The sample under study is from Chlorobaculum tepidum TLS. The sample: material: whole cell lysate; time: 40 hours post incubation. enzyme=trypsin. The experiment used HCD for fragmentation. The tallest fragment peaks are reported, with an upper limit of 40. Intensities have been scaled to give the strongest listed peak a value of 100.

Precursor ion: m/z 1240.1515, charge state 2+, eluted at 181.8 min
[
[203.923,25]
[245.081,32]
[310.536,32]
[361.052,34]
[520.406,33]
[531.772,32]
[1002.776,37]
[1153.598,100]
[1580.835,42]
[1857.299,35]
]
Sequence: WPVSSTAGLQLSVPIFSGFATSAR
Certainty: weak, 60%
Interpreted peaks:
  1153.598 y11
  1580.835 y15